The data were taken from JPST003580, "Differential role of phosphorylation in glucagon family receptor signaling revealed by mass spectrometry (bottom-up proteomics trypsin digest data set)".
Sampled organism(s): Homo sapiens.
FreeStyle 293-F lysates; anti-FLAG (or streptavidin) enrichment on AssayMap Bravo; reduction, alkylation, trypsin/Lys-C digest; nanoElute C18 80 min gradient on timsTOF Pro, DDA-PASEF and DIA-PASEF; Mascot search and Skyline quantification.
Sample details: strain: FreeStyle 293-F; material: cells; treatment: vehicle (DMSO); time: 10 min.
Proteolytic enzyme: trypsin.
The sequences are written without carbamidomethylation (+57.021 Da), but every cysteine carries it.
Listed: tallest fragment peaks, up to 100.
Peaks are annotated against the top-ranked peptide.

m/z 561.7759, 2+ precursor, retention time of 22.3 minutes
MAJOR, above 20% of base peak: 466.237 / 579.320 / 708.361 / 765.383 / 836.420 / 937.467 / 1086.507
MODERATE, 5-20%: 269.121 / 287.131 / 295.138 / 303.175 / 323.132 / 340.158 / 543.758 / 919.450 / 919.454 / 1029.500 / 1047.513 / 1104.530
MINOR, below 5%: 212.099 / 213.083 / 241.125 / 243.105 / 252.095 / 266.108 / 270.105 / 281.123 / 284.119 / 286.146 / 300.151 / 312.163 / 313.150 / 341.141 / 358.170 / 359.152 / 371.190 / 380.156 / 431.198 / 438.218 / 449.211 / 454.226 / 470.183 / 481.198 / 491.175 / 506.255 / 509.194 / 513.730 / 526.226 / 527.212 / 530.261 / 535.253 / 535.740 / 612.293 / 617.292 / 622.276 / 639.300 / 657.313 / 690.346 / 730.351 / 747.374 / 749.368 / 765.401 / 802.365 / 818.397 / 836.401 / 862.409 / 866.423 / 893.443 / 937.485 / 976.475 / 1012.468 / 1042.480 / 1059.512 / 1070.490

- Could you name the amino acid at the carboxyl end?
  R, that is, arginine.

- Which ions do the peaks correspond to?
  - y2 +QR, 303.175
- y3 +Y, 466.237
- y4 +L, 579.320
- y5 +E, 708.361
- y6 +G, 765.383
- y7 +A, 836.420
- y8 +T, 937.467
- b3 +GQT, 287.131
- b4 +A, 358.170
- b7 +GEL, 657.313
- y2-17, 286.146
- y3-17, 449.211
- y5-18, 690.346
- y6-18, 747.374
- y8-18, 919.454
- y9-18, 1047.513
- b3-18, 269.121
- b3-17, 270.105
- b4-18, 340.158
- b4-17, 341.141
- b6-18, 526.226
- b7-18, 639.300
- b8-18, 802.365
- internal-GEL, 300.151
- internal-TAGE, 359.152
- internal-AGEL, 371.190

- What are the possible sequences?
  GQTAGELYQR - confident, 99%

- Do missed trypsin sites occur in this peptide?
  Zero.

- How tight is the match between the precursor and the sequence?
  The expected m/z is 561.7805, making the error -8.3 ppm.

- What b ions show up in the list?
  b3, b4 and b7.